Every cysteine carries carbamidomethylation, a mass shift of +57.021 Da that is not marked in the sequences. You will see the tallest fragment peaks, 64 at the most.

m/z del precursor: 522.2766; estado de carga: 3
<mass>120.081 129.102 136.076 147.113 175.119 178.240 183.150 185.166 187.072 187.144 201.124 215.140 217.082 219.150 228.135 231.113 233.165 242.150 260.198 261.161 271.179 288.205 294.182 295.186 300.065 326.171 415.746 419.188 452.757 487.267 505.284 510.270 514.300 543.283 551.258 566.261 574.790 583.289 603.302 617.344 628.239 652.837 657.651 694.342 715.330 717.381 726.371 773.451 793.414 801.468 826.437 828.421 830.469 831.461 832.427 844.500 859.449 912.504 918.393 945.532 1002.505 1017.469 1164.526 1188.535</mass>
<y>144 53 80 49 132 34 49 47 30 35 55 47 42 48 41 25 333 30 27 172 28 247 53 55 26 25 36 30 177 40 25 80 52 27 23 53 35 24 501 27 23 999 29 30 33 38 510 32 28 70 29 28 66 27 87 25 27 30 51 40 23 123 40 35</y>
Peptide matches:
1) IFVGEDAYRPEIR, confident, 99%
Modifications: none; Formula: C71H109N19O21; Precursor error: +2.2 ppm; Protein: PH domain-containing protein (CELE_F42C5.9, Q20329); Protein positions: 218-230; Stretches of unproven order: G4-E5, A7-R9
Fragment ions: 120.081 -> imm. F, 136.076 -> imm. Y, 175.119 -> y1, 187.072 -> internal GE, 233.165 -> a2, 261.161 -> b2, 271.179 -> y2-NH3, 288.205 -> y2, 452.757 -> y7++, 510.270 -> y8++, 514.300 -> y4, 574.790 -> b10++, 603.302 -> y10++, 652.837 -> y11++, 726.371 -> y12++, 1002.505 -> y8-NH3

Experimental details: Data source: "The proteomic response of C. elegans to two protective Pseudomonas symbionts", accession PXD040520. Sample source (organism): Caenorhabditis elegans. The sample: material: whole body; genotype: wild type; treatment: Escherichia coli OP50 (control); time: 12 h post L4 (young adult); medium: peptone-free medium plates. Peptides were generated by digestion with trypsin. MS instrument: Orbitrap Fusion Lumos | fragmentation: HCD.